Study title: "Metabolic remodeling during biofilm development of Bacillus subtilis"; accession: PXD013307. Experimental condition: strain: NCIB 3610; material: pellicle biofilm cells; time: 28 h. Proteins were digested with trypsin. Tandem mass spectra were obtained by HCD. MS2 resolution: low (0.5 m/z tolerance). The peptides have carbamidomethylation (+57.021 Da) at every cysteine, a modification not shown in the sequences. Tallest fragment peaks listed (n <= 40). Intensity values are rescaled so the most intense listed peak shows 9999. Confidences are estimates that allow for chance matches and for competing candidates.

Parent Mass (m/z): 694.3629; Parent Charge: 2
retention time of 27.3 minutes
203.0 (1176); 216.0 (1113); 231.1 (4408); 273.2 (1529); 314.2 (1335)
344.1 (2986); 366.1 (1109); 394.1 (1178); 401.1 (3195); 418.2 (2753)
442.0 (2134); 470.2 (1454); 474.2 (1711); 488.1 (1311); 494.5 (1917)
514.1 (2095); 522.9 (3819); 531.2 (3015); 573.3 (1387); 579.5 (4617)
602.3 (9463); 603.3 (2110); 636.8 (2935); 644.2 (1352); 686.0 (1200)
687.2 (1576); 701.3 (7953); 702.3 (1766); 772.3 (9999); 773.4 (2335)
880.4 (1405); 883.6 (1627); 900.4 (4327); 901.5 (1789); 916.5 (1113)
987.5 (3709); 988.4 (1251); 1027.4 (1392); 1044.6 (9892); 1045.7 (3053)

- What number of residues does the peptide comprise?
  Peptide length = 13 residues.

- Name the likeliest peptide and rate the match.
  #1 DDLGSQAVALRDK (high)

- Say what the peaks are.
  m/z 203.0: a2
m/z 231.1: b2
m/z 344.1: b3
m/z 401.1: b4
m/z 418.2: y3
m/z 470.2: b5-H2O
m/z 488.1: b5
m/z 494.5: y9²⁺
m/z 522.9: y10²⁺
m/z 531.2: y4
m/z 579.5: y11²⁺
m/z 602.3: y5
m/z 603.3: y5 13C
m/z 636.8: y12²⁺
m/z 687.2: b7
m/z 701.3: y6
m/z 702.3: y6 13C
m/z 772.3: y7
m/z 773.4: y7 13C
m/z 900.4: y8
m/z 901.5: y8 13C
m/z 987.5: y9
m/z 988.4: y9 13C
m/z 1044.6: y10
m/z 1045.7: y10 13C

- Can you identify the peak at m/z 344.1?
  The ion b3 accounts for m/z 344.1: the first 3 residues (DDL), charge 1+.

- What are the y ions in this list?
  y3, y4, y5, y6, y7, y8, y9, y10, y11 and y12.